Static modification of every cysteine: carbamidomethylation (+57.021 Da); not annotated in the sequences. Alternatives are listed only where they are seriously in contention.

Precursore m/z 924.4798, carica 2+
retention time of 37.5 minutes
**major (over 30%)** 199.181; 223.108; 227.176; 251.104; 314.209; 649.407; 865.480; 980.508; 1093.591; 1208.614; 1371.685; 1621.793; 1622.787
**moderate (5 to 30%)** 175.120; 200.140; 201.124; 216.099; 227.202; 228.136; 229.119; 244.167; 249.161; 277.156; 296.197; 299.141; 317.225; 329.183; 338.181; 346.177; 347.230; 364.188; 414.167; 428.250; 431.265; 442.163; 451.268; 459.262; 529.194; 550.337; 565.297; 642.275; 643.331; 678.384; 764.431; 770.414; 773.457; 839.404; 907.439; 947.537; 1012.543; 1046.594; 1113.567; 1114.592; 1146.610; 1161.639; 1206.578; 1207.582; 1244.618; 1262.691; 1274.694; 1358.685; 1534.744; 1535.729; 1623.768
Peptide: LLSYYDIDTDVVIYR 99%
Elemental formula: C86H130N18O27
Calculated mass: 1846.9353 Da
Mass error: +5.3 ppm
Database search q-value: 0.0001
Fragment annotation:
mz,ion
175.120,y1
199.181,a2
201.124,internal-LS
223.108,internal-SY-CO
227.176,b2
229.119,internal-DI
249.161,internal-IY-CO
251.104,internal-SY
277.156,internal-IY
296.197,b3-H2O
314.209,b3
338.181,y2
346.177,internal-LSY-H2O
364.188,internal-LSY
414.167,internal-SYY
442.163,internal-YYD
451.268,y3
459.262,b4-H2O
529.194,internal-SYYD
550.337,y4
649.407,y5
764.431,y6
865.480,y7
980.508,y8
1093.591,y9
1208.614,y10
1371.685,y11
1534.744,y12
1621.793,y13
1622.787,y13 M+1

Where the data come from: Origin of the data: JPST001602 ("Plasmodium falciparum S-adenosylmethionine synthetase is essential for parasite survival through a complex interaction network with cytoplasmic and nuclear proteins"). Sample conditions: organism: Plasmodium falciparum; strain: NF54; extract: streptavidin pull-down of biotinylated proteins; method: nanoLC-MS/MS Orbitrap Exploris 480 DDA positive mode. The digestion used trypsin. These are HCD spectra.